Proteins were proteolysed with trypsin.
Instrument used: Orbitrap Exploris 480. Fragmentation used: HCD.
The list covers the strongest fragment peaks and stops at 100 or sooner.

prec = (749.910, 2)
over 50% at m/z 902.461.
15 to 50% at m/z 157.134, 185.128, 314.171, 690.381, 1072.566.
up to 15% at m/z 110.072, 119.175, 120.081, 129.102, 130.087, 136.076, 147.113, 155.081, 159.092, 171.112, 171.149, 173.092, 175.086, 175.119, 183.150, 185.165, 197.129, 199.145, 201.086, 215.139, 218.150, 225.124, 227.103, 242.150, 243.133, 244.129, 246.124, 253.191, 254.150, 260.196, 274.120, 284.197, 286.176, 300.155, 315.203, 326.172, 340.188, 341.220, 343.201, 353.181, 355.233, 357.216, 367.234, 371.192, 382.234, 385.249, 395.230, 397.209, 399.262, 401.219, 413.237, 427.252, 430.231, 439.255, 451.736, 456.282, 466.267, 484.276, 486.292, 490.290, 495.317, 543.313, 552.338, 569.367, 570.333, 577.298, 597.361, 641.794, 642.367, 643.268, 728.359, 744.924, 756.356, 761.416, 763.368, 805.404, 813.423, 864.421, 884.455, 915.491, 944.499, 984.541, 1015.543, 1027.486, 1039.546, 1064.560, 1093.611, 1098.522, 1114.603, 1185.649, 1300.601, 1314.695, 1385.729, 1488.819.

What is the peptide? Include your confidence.
1) LAELGLPDFGPEIK | near certain, 99%

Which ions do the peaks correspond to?
  120.081 imm. F
  129.102 y1-H2O
  130.087 y1-NH3
  147.113 y1
  155.081 internal-GP
  157.134 a2
  171.112 internal-LG
  173.092 internal-AE-CO
  185.128 b2
  201.086 internal-AE
  215.139 internal-EL-CO
  225.124 internal-EL-H2O
  227.103 internal-PE
  243.133 internal-EL
  260.196 y2
  284.197 internal-LGL
  286.176 a3
  300.155 internal-ELG
  314.171 b3
  326.172 internal-LPD
  340.188 internal-PEI
  371.192 internal-AELG
  397.209 internal-GPEI
  399.262 a4
  413.237 internal-ELGL
  427.252 b4
  451.736 y8²⁺
  456.282 a5
  466.267 b5-H2O
  484.276 b5
  486.292 y4
  543.313 y5
  569.367 a6
  597.361 b6
  643.268 internal-PDFGPE
  690.381 y6
  805.404 y7
  884.455 y8-H2O
  902.461 y8
  1015.543 y9
  1072.566 y10
  1185.649 y11
  1314.695 y12
  1385.729 y13

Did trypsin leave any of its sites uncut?
It has none.

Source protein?
Amino acid/amide ABC transporter substrate-binding protein, HAAT family (Pden_0052, A1AY25), residues 354 to 367.

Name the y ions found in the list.
y1, y2, y4, y5, y6, y7, y8, y9, y10, y11, y12 and y13.